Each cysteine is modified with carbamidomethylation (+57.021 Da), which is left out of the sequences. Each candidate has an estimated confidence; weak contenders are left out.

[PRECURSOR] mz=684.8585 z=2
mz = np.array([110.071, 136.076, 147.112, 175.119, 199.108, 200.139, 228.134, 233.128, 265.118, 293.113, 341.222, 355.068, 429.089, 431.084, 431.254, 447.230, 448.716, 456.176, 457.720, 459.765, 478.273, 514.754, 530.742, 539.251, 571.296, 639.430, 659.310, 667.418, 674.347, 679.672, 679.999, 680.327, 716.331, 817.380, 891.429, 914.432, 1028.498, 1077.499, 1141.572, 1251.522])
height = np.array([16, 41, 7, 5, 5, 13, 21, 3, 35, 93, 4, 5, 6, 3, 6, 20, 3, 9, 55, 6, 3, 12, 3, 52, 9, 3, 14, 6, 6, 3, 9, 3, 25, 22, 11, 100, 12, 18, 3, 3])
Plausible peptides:
1) NIIHGSDAIETAK: strong
Mods: none
Monoisotopic mass: 1367.7045 Da
Backbone bonds with an ion: 4 of 12
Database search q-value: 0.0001
Residues whose order the peaks leave open: N1-I2, G5-A12
Matched peaks: immonium H at 110.071; y(1) at 147.112; a(2) at 200.139; b(2) at 228.134; b(3) at 341.222; b(4) at 478.273; y(10)++ at 514.754; y(11)++ at 571.296; y(8)-NH3 at 817.380; y(9) at 891.429; y(10) at 1028.498; y(11) at 1141.572

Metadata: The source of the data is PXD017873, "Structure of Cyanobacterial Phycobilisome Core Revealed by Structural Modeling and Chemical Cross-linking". organism=Synechocystis sp. PCC 6803 substr. GT-S. Experimental condition: treatment: BS3 chemical cross-linking. For digestion, trypsin was used. Spectrometer: Q Exactive HF.